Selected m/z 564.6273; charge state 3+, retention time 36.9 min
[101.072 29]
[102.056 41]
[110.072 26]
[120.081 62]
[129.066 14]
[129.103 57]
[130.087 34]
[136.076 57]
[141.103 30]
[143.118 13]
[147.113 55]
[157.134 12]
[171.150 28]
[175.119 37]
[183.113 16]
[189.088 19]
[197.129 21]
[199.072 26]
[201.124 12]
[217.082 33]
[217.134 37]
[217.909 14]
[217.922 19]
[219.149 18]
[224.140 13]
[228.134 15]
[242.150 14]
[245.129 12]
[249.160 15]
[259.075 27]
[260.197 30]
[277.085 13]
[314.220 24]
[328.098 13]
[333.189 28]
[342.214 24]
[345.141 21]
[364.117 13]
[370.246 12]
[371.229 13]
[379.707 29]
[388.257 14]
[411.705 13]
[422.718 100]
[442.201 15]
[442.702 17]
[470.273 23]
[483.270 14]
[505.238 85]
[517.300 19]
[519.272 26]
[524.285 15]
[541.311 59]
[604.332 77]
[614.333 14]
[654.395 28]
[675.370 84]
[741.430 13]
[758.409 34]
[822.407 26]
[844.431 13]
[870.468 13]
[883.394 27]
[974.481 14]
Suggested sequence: K[GG]VQALSEM[Oxidation]ASEQLK (confident)
Modifications: a diglycine remnant of ubiquitin on K1 and oxidation on M8; Intensity explained: 46%; Backbone bonds with an ion: 12 of 13; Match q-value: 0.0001; Precursor neutral mass: 1690.860 Da
Assigned peaks:
[101.072 29] = imm Q
[102.056 41] = imm E
[110.072 26] = ?
[120.081 62] = ?
[129.066 14] = ?
[129.103 57] = y1-H2O
[130.087 34] = y1-NH3
[136.076 57] = ?
[141.103 30] = ?
[143.118 13] = ?
[147.113 55] = y1
[157.134 12] = ?
[171.150 28] = ?
[175.119 37] = ?
[183.113 16] = ?
[189.088 19] = ?
[197.129 21] = ?
[199.072 26] = ?
[201.124 12] = ?
[217.082 33] = ?
[217.134 37] = ?
[217.909 14] = ?
[217.922 19] = ?
[219.149 18] = ?
[224.140 13] = ?
[228.134 15] = ?
[242.150 14] = ?
[245.129 12] = ?
[249.160 15] = ?
[259.075 27] = ?
[260.197 30] = y2
[277.085 13] = ?
[314.220 24] = a2
[328.098 13] = ?
[333.189 28] = ?
[342.214 24] = b2
[345.141 21] = SEQ internal
[364.117 13] = SEM[Oxidation] internal
[370.246 12] = y3-H2O
[371.229 13] = y3-NH3
[379.707 29] = y7-CH4SO++
[388.257 14] = y3
[411.705 13] = y7++
[422.718 100] = ?
[442.201 15] = ?
[442.702 17] = ?
[470.273 23] = b3
[483.270 14] = ?
[505.238 85] = ?
[517.300 19] = y4
[519.272 26] = ?
[524.285 15] = b4-NH3
[541.311 59] = b4
[604.332 77] = y5
[614.333 14] = ?
[654.395 28] = b5
[675.370 84] = y6
[741.430 13] = b6
[758.409 34] = y7-CH4SO
[822.407 26] = y7
[844.431 13] = ?
[870.468 13] = b7
[883.394 27] = ?
[974.481 14] = y9-CH4SO

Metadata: Taxon: Homo sapiens. Sample details: strain: U2OS; material: cells; treatment: MG132 (proteasome inhibitor); dose: 10 µM; time: 4 h; medium: DMEM with 10% fetal bovine serum; extract: diGly (K-ε-GG) antibody enrichment; fraction: pool P2. Peptides were generated by digestion with trypsin. Fragment spectra were generated by HCD and measured on Q Exactive.